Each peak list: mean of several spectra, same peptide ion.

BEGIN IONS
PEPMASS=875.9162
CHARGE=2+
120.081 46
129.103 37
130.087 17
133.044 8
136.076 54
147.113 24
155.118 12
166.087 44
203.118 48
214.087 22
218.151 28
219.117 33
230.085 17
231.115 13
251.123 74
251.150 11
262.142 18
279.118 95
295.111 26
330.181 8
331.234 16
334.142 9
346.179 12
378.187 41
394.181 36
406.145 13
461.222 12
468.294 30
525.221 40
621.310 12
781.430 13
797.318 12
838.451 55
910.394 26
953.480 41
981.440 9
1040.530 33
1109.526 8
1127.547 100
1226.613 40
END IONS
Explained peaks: y1 at 147.113 | y2 at 218.151 | y3 at 331.234 | y4 at 468.294 | y7 at 781.430 | y8 at 838.451 | y9 at 953.480 | y10 at 1040.530 | y11 at 1127.547 | y12 at 1226.613 | b2 at 279.118 | b3 at 378.187 | b4 at 525.221 | y1-H2O at 129.103 | y1-NH3 at 130.087 | y11-H2O at 1109.526 | b4-CH4SO at 461.222 | a2 at 251.123 | internal MV-CO at 203.118 | internal MV at 231.115 | internal HI at 251.150 | internal M[Oxidation]VS at 334.142 | internal VM[Oxidation]V at 346.179 | internal QQH at 394.181 | imm F at 120.081
Suggested sequence: FMVM[Oxidation]VSSN[Deamidated]GGQQHIAK
ID confidence: moderate, 70%
Competing matches: FM[Oxidation]VMVSSN[Deamidated]GGQQHIAK (very weak, 25%)
Source protein: Tol-Pal system protein TolB (tolB, P0A855)

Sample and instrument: Sampled organism(s): Escherichia coli. Fragmentation technique: HCD.